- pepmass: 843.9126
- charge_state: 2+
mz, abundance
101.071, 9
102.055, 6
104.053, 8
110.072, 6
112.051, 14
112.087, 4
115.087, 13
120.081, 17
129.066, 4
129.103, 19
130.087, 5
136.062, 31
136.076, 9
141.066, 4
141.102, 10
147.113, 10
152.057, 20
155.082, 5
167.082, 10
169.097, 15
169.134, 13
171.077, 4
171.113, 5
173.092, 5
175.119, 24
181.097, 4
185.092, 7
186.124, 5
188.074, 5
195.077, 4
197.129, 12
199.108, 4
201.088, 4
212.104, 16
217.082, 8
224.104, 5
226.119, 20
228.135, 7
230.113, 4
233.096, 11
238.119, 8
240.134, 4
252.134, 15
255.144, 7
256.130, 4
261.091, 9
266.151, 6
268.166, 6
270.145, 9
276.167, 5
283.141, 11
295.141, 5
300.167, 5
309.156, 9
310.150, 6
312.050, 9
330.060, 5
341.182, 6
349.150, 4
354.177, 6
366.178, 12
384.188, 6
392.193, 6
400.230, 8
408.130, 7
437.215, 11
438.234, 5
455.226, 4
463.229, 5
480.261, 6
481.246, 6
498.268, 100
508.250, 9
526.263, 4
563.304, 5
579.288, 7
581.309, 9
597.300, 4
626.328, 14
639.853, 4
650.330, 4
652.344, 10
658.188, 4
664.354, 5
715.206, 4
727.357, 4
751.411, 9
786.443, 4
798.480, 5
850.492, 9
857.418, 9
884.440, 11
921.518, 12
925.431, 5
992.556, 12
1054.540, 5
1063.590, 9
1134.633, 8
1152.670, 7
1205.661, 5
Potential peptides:
1. GGPATAAAAAVVAT(ph)PPER, probability 99%
Molecular formula: C69H116N21O26P; Calculated mass: 1685.8138 Da; Bond coverage: 8 of 17; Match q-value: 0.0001; Organism: Neurospora crassa
Ion assignments: 175.119 is y(1) | 498.268 is y(4) | 212.104 is b(3) | 283.141 is b(4) | 384.188 is b(5) | 455.226 is b(6) | 526.263 is b(7) | 597.300 is b(8) | 480.261 is y(4)-H2O | 481.246 is y(4)-NH3 | 581.309 is y(5)-H3PO4 | 652.344 is y(6)-H3PO4 | 751.411 is y(7)-H3PO4 | 921.518 is y(9)-H3PO4 | 992.556 is y(10)-H3PO4 | 1063.590 is y(11)-H3PO4 | 1134.633 is y(12)-H3PO4 | 1205.661 is y(13)-H3PO4 | 366.178 is b(5)-H2O | 437.215 is b(6)-H2O | 508.250 is b(7)-H2O | 579.288 is b(8)-H2O | 650.330 is b(9)-H2O | 255.144 is a(4) | 226.119 is int GPA | 252.134 is int PAT-H2O | 270.145 is int PAT | 341.182 is int PATA | 102.055 is Imm-E | 112.087 is Imm-R-NH3

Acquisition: Taxonomy: Neurospora crassa. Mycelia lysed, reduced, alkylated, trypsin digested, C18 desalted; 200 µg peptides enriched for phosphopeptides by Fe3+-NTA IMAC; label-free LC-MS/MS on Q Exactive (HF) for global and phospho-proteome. The sample: strain: FGSC 2489; genotype: wild type; medium: Vogel's salts, pre-grown on 2% sucrose; treatment: D-glucose; dose: 2 mM; time: 2 minute; extract: IMAC phosphopeptide enrichment. Peptides were generated by digestion with trypsin.